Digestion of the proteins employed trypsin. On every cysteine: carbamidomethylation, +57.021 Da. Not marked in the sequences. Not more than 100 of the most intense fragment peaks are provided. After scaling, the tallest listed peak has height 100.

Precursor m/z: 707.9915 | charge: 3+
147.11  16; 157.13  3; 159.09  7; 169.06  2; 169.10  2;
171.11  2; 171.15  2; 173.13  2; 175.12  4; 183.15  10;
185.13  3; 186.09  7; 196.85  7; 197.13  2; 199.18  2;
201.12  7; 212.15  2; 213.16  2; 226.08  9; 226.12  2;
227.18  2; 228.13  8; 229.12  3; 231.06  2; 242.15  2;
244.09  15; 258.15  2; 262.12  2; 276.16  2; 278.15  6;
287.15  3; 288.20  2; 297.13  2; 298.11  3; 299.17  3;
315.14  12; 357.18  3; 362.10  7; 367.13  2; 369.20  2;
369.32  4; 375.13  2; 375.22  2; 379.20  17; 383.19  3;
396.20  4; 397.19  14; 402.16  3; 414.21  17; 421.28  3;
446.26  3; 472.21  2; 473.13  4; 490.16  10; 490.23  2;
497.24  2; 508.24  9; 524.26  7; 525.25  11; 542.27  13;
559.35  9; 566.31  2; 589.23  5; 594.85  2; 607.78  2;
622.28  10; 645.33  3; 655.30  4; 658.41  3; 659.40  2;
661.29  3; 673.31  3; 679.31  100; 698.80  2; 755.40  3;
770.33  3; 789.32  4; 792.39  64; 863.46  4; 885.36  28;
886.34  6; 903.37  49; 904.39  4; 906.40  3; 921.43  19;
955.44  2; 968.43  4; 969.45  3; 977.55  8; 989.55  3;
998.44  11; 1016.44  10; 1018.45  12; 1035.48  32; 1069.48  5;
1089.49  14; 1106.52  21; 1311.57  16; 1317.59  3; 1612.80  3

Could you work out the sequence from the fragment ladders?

A precursor at m/z 707.9915 with charge 3+ means a neutral mass of 2120.953 Da.

y ladder as read from the C-terminus, with water plus a proton (19.018) as the base:
y1 147.11: +128.09 = K
y2 278.15: +131.04 = M
y3 379.20: +101.05 = T
y4 508.24: +129.04 = E
y5 622.28: +114.04 = N
y6 679.31: +57.03 = G
y7 792.39: +113.08 = L/I
y8 921.43: +129.04 = E
y9 1035.48: +114.05 = N
y10 1106.52: +71.04 = A
Difference between MH+ and the last y ion: 1015.44 = an open gap

b ions read from the N-terminal end; the starting point is a proton (1.007):
b2 315.14: +314.13 = possibly Q + W (order not shown)
b3 414.21: +99.07 = V
b4 542.27: +128.06 = Q
b5 673.31: +131.04 = M
b7 903.37: +230.06 = a gap consistent with D + D
b8 1016.44: +113.07 = L/I

Combined: <314.13>VQM<230.06>LANELGNETMK. These steps give only the mass of each gap. Each L may be isoleucine.

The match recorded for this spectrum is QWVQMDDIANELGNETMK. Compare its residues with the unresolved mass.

The gap of 314.13 is QW, calculated 314.138.
The gap of 230.06 is DD, calculated 230.054.
Whole peptide: calculated 2120.951 Da, measured 2120.953.

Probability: 0.99
Fragment ions: 679.31 (y6) | 792.39 (y7) | 903.37 (b7) | 1035.48 (y9) | 885.36 (b7-H2O) | 1106.52 (y10) | 921.43 (y8) | 379.20 (y3) | 414.21 (b3) | 147.11 (y1) | 244.09 (int(NE)) | 1089.49 (y10-NH3) | 397.19 (b3-NH3) | 542.27 (b4) | 315.14 (b2) | 1018.45 (y9-NH3) | 525.25 (b4-NH3) | 998.44 (b8-H2O) | 490.16 (int(QMDD)) | 1016.44 (b8) | 622.28 (y5) | 226.08 (int(NE-H2O)) | 508.24 (y4) | 228.13 (int(VQ)) | 524.26 (b4-H2O) | 362.10 (int(MDD)) | 159.09 (immonium W) | 186.09 (int(AN)) | 201.12 (int(DI-CO)) | 886.34 (b7-NH3) | 278.15 (y2) | 1069.48 (b9-H2O) | 655.30 (b5-H2O) | 396.20 (b3-H2O) | 661.29 (y6-H2O) | 1317.59 (y12-NH3) | 673.31 (b5) | 229.12 (int(DI)) | 157.13 (int(IA-CO)) | 287.15 (a2) | 357.18 (int(NEL)) | 770.33 (b6-H2O) | 299.17 (int(IAN)) | 402.16 (int(GNET)) | 185.13 (int(IA)) | 490.23 (y4-H2O) | 297.13 (b2-H2O) | 171.11 (int(LG)) | 231.06 (int(DD)) | 375.13 (int(QMD))